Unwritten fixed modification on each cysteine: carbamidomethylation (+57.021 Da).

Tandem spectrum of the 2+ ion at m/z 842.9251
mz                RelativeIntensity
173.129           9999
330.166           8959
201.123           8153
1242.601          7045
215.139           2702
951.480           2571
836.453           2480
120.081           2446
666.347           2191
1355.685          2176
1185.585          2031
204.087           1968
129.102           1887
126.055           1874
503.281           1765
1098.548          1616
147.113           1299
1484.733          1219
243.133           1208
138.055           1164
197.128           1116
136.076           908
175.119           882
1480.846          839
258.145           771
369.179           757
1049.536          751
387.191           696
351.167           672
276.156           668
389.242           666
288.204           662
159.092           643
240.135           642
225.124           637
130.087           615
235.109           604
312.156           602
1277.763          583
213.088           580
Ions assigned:
F immonium 120.081
y1-H2O 129.102
y1-NH3 130.087
Y immonium 136.076
y1 147.113
a2 173.129
b2 201.123
IE-CO internal 215.139
IE-H2O internal 225.124
SF internal 235.109
IE internal 243.133
y2-H2O 258.145
y2 276.156
b3-H2O 312.156
b3 330.166
EIGS internal 387.191
y3 389.242
y4 503.281
y5 666.347
y7 836.453
y8 951.480
y9 1098.548
y10 1185.585
y11 1242.601
y12 1355.685
y13 1484.733
Best match: SIEIGSFDGLYNLEK
Estimated confidence: high, 99%
Alternatives: -
PTMs: none; Molecular formula: C76H117N17O26; Monoisotopic mass: 1683.8356 Da; Error: +0.0 ppm; Bond coverage: 12 of 14; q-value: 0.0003; Source protein: Uncharacterized protein (PSYICH_LOCUS6132, A0A9P0CKI1); Taxon: Psylliodes chrysocephalus; Neutral mass: 1683.836 Da; Residues whose order the peaks leave open: S1-I2, G9-L10

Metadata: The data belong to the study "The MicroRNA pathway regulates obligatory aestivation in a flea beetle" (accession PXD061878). Sampled organism(s): Psylliodes chrysocephalus. Proteins were subjected to digestion with trypsin. Note that the data were acquired on Q Exactive with HCD fragmentation.